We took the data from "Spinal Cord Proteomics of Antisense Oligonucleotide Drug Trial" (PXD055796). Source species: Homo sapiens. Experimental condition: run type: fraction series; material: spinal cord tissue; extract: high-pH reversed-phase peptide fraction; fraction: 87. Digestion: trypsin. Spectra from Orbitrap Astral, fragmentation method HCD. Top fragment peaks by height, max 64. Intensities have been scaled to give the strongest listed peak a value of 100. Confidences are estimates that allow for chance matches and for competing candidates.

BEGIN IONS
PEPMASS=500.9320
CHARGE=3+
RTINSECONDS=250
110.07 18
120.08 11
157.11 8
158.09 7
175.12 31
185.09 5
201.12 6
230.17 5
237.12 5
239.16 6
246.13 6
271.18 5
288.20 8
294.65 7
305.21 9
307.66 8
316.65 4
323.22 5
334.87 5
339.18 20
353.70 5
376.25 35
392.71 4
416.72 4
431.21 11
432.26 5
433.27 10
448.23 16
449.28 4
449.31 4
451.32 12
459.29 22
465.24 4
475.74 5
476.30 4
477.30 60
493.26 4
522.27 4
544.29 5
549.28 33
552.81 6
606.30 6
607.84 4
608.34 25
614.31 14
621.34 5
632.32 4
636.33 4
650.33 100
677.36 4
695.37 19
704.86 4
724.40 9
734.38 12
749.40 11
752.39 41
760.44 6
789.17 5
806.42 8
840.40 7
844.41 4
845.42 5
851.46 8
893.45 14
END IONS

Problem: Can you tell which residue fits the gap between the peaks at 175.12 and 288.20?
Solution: The gap amounts to 113.08; the matching residue is leucine or isoleucine (L/I) at residue mass 113.08.

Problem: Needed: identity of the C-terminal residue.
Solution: The residue is arginine (R).

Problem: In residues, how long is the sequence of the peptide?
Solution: The peptide has 11 residues.

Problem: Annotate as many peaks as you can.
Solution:
- y1, 175.12
- y2, 288.20
- y3, 448.23
- y4, 549.28
- y5, 650.33
- y6, 749.40
- y7, 806.42
- y8, 893.45
- b1, 376.25
- b2, 477.30
- b3, 608.34
- b4, 695.37
- b5, 752.39
- b6, 851.46
- y1-H2O, 157.11
- y1-NH3, 158.09
- y2-NH3, 271.18
- y3-NH3, 431.21
- y5-H2O, 632.32
- b2-H2O, 459.29
- b4-H2O, 677.36
- b5-H2O, 734.38
- a2, 449.31
- a5, 724.40
- int(VT), 201.12
- tag ion, 305.21

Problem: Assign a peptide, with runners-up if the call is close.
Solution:
  [TMTpro]-ATMSGVTTC[Carbamidomethyl]LR [confident]

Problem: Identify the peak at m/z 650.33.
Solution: The signal at m/z 650.33 is annotated y5: the last 5 residues (TTCLR), charge 1+.